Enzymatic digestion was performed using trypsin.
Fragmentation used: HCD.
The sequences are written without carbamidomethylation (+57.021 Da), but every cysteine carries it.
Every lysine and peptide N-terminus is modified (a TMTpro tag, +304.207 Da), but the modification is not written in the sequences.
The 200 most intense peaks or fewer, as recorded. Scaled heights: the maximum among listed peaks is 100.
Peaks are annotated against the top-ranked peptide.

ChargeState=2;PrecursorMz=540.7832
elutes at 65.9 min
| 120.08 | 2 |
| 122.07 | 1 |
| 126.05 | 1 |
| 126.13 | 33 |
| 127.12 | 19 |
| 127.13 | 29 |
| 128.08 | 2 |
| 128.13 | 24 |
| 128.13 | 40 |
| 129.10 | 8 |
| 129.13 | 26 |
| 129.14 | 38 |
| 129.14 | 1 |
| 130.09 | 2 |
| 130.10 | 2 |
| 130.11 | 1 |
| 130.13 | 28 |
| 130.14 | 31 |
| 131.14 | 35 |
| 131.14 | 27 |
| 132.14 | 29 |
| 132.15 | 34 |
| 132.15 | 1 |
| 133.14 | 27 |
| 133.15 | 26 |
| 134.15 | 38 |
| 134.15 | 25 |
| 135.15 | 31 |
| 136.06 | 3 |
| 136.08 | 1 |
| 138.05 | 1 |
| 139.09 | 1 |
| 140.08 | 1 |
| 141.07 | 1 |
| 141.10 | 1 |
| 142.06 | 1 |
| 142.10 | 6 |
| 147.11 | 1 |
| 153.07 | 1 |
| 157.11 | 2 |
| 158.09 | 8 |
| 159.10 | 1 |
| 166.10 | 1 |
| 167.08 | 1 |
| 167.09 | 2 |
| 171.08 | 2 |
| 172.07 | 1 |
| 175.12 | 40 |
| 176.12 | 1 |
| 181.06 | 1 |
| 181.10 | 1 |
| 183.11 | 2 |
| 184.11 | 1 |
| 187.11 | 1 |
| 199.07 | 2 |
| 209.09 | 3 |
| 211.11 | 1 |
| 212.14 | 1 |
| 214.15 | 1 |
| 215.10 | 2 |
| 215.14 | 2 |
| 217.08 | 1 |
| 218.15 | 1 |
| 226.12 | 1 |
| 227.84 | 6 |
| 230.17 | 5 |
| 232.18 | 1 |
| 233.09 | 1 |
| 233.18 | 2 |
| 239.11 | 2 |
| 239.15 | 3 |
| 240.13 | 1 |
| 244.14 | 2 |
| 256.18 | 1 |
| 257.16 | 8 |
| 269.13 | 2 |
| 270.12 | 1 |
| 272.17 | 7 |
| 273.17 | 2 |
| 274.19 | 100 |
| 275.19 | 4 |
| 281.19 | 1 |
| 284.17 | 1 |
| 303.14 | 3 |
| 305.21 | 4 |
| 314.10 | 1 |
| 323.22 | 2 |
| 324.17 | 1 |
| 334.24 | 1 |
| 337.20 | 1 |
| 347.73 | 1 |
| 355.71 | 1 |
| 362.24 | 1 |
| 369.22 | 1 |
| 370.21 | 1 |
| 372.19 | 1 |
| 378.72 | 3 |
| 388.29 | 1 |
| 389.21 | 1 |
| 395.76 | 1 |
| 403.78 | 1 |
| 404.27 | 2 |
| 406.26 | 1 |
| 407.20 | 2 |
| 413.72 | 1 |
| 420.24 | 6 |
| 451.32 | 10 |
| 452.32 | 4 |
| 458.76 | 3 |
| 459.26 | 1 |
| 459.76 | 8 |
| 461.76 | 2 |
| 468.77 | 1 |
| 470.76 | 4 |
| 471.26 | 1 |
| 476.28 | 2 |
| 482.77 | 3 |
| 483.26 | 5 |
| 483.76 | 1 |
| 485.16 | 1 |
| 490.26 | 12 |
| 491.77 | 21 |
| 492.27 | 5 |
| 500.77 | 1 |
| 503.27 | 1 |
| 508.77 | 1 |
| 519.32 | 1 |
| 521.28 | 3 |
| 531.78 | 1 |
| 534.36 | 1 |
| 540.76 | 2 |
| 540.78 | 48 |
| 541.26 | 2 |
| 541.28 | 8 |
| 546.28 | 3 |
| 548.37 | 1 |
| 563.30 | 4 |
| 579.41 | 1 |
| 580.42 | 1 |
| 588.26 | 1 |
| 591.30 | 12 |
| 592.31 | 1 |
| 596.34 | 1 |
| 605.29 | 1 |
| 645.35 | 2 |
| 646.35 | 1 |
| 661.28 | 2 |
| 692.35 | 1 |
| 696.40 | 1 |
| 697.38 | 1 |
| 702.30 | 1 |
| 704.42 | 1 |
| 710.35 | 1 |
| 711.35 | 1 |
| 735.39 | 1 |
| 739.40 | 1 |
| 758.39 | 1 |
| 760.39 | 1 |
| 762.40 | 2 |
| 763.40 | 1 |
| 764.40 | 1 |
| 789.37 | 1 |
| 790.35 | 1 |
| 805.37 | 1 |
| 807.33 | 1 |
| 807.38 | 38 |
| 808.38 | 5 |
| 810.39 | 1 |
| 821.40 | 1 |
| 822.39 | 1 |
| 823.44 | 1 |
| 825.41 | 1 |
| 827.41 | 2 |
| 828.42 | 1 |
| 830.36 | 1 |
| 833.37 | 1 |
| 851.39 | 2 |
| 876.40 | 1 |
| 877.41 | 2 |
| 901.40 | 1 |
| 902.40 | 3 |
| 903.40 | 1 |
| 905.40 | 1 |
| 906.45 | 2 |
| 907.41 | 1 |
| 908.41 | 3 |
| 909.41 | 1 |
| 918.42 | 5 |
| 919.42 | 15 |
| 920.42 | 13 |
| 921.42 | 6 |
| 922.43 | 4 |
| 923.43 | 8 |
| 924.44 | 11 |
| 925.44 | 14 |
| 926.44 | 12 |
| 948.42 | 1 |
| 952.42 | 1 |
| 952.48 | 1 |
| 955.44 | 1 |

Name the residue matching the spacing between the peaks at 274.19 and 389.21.
For a gap of 115.02, the match is aspartate (D), with residue mass 115.03.

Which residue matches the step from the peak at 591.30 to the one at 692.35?
gap=101.05; residue=threonine (T); residue mass=101.05

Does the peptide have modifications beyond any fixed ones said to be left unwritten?
No, none to report.

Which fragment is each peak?
175.12 y1; 274.19 y2; 389.21 y3; 490.26 y4; 605.29 y5; 303.14 y5++; 362.24 b1; 476.28 b2; 591.30 b3; 692.35 b4; 807.38 b5; 906.45 b6; 157.11 y1-H2O; 158.09 y1-NH3; 256.18 y2-H2O; 257.16 y2-NH3; 372.19 y3-NH3; 588.26 y5-NH3; 702.30 y6-NH3; 789.37 b5-H2O; 790.35 b5-NH3; 334.24 a1; 531.78 p-H2O++; 540.78 p++; 187.11 DV-CO internal; 199.07 DT-H2O internal; 215.10 DV internal; 217.08 DT internal; 305.21 intact tag; 126.13 tag reporter; 127.12 tag reporter; 127.13 tag reporter; 128.13 tag reporter; 128.13 tag reporter; 129.13 tag reporter; 129.14 tag reporter; 129.14 tag reporter; 130.13 tag reporter; 130.14 tag reporter; 131.14 tag reporter; 131.14 tag reporter; 132.14 tag reporter; 132.15 tag reporter; 132.15 tag reporter; 133.14 tag reporter; 133.15 tag reporter; 134.15 tag reporter; 134.15 tag reporter; 135.15 tag reporter; 176.12 y1 M+1; 275.19 y2 M+1; 541.28 p++ M+1; 592.31 b3 M+1; 808.38 b5 M+1

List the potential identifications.
1) GNDTDVR (0.99)

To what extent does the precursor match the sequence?
Theory gives m/z 540.7839; the error is then -1.2 ppm.

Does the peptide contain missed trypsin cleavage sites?
No missed sites.